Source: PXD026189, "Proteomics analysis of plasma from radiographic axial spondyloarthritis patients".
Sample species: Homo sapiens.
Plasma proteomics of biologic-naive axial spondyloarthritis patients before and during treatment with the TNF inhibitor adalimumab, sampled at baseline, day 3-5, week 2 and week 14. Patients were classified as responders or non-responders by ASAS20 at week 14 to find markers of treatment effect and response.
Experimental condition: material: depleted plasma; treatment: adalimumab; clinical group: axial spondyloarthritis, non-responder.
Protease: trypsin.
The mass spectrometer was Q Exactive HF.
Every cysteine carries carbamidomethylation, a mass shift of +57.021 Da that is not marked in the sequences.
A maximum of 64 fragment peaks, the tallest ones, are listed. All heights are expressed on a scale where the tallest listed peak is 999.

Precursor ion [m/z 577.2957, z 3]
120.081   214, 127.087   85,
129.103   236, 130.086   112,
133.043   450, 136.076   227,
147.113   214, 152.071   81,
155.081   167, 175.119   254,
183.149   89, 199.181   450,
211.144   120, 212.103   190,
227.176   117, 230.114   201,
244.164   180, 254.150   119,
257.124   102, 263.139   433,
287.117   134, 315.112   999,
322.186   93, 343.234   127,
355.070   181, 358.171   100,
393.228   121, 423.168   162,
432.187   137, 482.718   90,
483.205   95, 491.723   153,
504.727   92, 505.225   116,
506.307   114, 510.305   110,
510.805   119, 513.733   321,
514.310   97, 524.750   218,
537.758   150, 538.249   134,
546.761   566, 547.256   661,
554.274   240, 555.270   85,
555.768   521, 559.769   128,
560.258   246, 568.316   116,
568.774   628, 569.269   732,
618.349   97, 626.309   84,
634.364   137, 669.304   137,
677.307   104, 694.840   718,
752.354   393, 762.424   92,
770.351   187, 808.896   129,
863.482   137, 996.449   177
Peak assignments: 175.12 -> y1 +R | 322.19 -> y2 +F | 554.27 -> y4 +MT | 669.30 -> y5 +D | 770.35 -> y6 +T | 996.45 -> y8 +PQ(deam) | 626.31 -> y10^2+ +RV | 694.84 -> y11^2+ +H | 752.35 -> y12^2+ +D | 808.90 -> y13^2+ +L | 227.18 -> b2 +LL | 199.18 -> a2 | 120.08 -> F immonium
Ranking:
* LLDHRVPQ(deam)TDMTFR (confidence 0.95)
Formula: C75H120N22O23S; Calculated mass: 1728.8617 Da; Mass error: +2.0 ppm; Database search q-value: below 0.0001